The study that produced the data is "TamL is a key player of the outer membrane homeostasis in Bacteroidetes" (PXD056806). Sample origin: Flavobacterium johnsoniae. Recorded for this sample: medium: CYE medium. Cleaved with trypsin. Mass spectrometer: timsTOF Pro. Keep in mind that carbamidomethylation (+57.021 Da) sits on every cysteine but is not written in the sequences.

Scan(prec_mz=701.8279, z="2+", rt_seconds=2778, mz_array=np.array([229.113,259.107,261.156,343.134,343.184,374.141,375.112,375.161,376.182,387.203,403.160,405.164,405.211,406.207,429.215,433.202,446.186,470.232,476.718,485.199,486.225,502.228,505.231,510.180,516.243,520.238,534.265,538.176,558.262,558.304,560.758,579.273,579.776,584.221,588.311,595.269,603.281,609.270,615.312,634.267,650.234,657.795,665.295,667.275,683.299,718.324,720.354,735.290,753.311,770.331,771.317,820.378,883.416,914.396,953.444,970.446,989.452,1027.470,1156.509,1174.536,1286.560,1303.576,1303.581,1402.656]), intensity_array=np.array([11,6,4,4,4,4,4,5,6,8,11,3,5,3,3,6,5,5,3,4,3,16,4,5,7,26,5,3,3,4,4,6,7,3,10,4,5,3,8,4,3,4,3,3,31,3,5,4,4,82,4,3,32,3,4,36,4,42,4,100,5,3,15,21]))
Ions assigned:
261.156 y2
683.299 y6
770.331 y7
1174.536 y11
1303.581 y12
376.182 b3
433.202 b4
520.238 b5
720.354 b7
883.416 b8
970.446 b9
1027.470 b10
665.295 y6-H2O
753.311 y7-NH3
476.718 y9-H2O++
505.231 y10-H2O++
1156.509 y11-H2O
1286.560 y12-NH3
502.228 b5-H2O
615.312 b6-H2O
405.211 a4
Peptide: VEFGSISYSGDNK, 99%
Modifications: none
Calculated monoisotopic mass: 1401.6412 Da
Mass error: +0.0 ppm
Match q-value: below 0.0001